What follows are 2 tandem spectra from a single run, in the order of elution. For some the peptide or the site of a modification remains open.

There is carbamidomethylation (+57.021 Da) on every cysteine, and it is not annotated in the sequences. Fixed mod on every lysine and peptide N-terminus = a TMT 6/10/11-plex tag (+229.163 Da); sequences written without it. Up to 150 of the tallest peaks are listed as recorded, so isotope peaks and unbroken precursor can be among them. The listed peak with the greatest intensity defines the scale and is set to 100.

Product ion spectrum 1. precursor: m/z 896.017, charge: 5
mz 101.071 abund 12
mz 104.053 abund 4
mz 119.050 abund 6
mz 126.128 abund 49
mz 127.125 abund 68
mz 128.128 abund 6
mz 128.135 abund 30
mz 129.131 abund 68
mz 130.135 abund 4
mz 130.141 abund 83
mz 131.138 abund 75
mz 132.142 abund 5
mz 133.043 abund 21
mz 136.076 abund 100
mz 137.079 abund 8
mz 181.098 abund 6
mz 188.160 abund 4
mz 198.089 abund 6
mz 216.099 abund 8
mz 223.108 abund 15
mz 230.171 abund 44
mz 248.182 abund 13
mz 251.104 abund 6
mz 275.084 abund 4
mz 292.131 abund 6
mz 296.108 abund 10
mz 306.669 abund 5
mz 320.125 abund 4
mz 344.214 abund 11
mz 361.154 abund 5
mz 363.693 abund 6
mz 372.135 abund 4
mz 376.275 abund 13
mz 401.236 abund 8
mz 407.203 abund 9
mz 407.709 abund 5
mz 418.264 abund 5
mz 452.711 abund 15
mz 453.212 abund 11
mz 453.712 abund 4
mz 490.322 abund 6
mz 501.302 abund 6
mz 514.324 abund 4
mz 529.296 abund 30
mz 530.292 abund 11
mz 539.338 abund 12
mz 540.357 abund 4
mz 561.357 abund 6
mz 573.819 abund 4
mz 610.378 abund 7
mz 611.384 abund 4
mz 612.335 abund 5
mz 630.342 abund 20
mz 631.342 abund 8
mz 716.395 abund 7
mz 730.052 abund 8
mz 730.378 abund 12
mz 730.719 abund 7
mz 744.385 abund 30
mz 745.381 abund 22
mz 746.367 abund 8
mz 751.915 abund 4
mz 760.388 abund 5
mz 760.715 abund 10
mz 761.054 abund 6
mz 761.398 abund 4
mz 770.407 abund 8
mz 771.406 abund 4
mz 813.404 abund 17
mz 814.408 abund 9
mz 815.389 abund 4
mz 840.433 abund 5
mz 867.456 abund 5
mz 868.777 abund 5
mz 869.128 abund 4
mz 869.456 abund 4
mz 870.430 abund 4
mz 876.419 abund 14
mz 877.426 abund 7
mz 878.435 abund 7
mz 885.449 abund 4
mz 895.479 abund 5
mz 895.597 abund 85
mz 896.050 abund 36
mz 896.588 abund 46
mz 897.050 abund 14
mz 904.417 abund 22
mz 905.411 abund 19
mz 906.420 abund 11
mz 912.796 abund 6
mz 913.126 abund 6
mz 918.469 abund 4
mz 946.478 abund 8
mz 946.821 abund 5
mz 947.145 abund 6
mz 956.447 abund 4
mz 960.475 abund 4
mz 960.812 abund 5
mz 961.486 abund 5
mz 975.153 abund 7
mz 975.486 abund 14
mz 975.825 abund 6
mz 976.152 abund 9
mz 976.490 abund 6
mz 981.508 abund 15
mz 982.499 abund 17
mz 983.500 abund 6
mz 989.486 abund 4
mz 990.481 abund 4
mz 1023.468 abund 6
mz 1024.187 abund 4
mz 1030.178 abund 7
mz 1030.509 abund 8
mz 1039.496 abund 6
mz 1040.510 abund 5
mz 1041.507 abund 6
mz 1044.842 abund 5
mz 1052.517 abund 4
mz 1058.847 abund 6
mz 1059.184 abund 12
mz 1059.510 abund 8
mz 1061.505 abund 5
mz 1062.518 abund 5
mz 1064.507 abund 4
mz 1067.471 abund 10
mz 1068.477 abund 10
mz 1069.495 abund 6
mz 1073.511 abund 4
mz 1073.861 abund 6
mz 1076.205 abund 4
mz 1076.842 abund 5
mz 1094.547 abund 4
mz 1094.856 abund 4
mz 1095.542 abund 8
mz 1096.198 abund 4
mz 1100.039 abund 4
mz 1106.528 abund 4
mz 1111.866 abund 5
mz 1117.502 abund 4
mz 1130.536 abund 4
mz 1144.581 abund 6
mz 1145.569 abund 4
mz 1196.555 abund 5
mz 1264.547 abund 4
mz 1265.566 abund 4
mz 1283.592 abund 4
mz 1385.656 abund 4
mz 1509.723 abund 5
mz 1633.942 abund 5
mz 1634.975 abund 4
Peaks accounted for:
y1 +K: 376.275
y2 +Y: 539.338
y3 +A: 610.378
y4 +C: 770.407
y5 +N(+0.98): 885.449
y6 +P: 982.499
y7 +Y: 1145.569
y8²⁺ +K: 751.915
y11²⁺ +GSS: 867.456
y15³⁺: 760.715
y18³⁺ +ITD: 870.430
b1 +N: 344.214
b2 +G: 401.236
b3 +Q: 529.296
b4 +T: 630.342
b5 +N: 744.385
b6 +C: 904.417
b7 +Y: 1067.471
b4-H2O: 612.335
b9-H2O: 1264.547
b9-NH3: 1265.566
a3: 501.302
a5: 716.395
a6: 876.419
imm(Q): 101.071
imm(M): 104.053
imm(C(cam)): 133.043
imm(Y): 136.076
tag ion: 230.171
reporter: 126.128
reporter: 127.125
reporter: 128.128
reporter: 128.135
reporter: 129.131
reporter: 130.135
reporter: 130.141
reporter: 131.138
reporter M+1: 132.142
imm(Y) M+1: 137.079
y3 M+1: 611.384
b4 M+1: 631.342
y15³⁺ M+1: 761.054
y4 M+1: 771.406
a6 M+1: 877.426
a6 M+2: 878.435
y6 M+1: 983.500
b7 M+1: 1068.477
Suggested sequence: NGQTNCYQSYSTM(+15.99)SITDCRETGSSKYPN(+0.98)CAYK
Reliability: more likely than not, 65%
Other contenders: NGQTNCYQSYSTM(+15.99)SITDCRETGSSKYPNCAYK selected as M+1, less likely, 15%
A deamidated peptide is hard to tell from a heavier isotope of the unmodified one.
Observed mass: 4475.049 Da

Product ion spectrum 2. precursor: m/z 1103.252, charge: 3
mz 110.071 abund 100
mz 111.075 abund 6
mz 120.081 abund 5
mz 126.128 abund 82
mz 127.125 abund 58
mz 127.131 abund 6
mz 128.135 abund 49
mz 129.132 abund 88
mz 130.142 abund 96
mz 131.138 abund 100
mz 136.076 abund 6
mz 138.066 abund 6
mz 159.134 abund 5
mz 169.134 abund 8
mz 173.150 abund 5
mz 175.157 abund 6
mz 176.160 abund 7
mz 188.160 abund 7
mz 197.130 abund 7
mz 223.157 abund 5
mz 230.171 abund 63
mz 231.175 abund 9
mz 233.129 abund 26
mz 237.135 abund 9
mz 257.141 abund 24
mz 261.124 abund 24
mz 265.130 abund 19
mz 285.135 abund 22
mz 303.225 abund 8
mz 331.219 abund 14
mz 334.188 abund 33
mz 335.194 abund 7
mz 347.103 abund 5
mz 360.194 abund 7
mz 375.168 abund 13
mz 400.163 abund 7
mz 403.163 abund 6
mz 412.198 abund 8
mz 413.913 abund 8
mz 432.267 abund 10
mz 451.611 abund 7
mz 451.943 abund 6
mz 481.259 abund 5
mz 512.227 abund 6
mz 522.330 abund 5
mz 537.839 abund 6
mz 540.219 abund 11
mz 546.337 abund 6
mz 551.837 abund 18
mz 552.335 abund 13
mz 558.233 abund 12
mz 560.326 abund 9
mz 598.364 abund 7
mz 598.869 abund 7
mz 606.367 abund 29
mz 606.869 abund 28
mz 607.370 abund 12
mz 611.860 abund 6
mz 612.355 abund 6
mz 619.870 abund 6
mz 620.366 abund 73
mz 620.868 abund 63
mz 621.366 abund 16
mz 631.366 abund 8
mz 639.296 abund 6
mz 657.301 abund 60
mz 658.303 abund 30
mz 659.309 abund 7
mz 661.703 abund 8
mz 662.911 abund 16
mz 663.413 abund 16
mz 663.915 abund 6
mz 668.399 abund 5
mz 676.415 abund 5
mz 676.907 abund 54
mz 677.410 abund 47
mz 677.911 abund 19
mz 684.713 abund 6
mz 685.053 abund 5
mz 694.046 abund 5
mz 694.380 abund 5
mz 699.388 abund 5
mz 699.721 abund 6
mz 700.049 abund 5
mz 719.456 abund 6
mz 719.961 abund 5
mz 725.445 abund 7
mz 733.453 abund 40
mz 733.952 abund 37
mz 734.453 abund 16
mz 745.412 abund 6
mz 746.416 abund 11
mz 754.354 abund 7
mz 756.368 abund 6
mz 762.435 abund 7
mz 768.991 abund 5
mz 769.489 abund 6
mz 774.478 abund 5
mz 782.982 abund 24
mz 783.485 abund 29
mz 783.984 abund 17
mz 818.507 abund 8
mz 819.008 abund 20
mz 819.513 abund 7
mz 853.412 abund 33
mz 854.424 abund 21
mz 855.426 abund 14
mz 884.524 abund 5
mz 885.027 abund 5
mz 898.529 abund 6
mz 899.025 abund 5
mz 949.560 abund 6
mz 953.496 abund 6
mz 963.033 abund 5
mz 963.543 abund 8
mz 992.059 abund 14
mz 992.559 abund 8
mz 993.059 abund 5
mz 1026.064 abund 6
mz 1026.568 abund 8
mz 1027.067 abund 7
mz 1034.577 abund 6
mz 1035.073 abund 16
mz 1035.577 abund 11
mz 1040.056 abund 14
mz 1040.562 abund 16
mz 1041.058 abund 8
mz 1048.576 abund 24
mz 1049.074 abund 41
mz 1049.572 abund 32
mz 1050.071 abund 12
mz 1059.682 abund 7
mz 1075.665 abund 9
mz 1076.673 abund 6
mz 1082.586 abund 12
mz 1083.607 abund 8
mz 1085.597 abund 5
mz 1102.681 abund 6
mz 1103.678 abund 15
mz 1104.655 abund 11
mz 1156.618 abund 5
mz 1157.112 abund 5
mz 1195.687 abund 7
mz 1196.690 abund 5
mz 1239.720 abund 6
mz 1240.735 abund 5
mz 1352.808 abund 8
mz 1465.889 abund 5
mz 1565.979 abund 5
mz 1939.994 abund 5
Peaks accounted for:
y6: 657.301
y7 +V: 756.368
y8 +P: 853.412
b1 +T: 331.219
b2 +T: 432.267
b3 +Q: 560.326
b4 +A: 631.366
b5 +N: 745.412
b6²⁺ +K: 551.837
b7 +H: 1239.720
b7²⁺: 620.366
b8 +I: 1352.808
b8²⁺: 676.907
b9 +I: 1465.889
b9²⁺: 733.453
b10²⁺ +V: 782.982
b11²⁺ +A: 818.507
b12²⁺ +C: 898.529
b13²⁺ +E: 963.033
b15²⁺ +GN: 1048.576
y6-H2O: 639.296
b7-NH3²⁺: 611.860
b8-NH3²⁺: 668.399
b10-NH3²⁺: 774.478
b15-NH3²⁺: 1040.056
a1: 303.225
internal VP-CO: 169.134
internal VP: 197.130
internal PY-CO: 233.129
internal VH: 237.135
internal HF-CO: 257.141
internal PY: 261.124
internal HF: 285.135
internal PVH: 334.188
internal CEG: 347.103
internal PYV: 360.194
internal NPY: 375.168
internal FD(-18.01)AS: 403.163
internal PVHF: 481.259
imm(H): 110.071
imm(F): 120.081
imm(Y): 136.076
tag ion: 230.171
reporter: 126.128
reporter: 127.125
reporter: 127.131
reporter: 128.135
reporter: 129.132
reporter: 130.142
reporter: 131.138
imm(H) M+1: 111.075
tag ion M+1: 231.175
internal PVH M+1: 335.194
b6²⁺ M+1: 552.335
b7²⁺ M+1: 620.868
b7²⁺ M+2: 621.366
y6 M+1: 658.303
y6 M+2: 659.309
b8²⁺ M+1: 677.410
b8²⁺ M+2: 677.911
b9²⁺ M+1: 733.952
b9²⁺ M+2: 734.453
b10²⁺ M+1: 783.485
b10²⁺ M+2: 783.984
y8 M+1: 854.424
y8 M+2: 855.426
b12²⁺ M+1: 899.025
b15-NH3²⁺ M+1: 1040.562
b15-NH3²⁺ M+2: 1041.058
b15²⁺ M+1: 1049.074
b15²⁺ M+2: 1049.572
b15²⁺ M+3: 1050.071
Suggested sequence: TTQANKHIIVACEGNPYVPVHFD(-18.01)ASV
Reliability: more likely than not, 65%
Other contenders: TTQANKHIIVACEGNPYVPVHFDAS(-18.01)V, less likely, 20%
The fragments leave the site open.
Observed mass: 3306.734 Da

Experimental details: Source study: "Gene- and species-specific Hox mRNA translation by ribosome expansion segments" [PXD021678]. The sample was prepared from Mus musculus. 4xS1m aptamer RNA affinity pulldown from cryomilled lysates, RNase A elution, reduction/alkylation, trypsin digestion, C18 desalting, TMT 6plex labelling; nano-UPLC C18 180 min gradient, Orbitrap Elite data-dependent top-15 HCD. Experimental condition: strain: C3H/10T1/2; material: cell lysate; extract: 4xS1m aptamer RNA pulldown, RNase A eluate. The protease used was trypsin. Acquisition: HCD on LTQ Orbitrap Elite.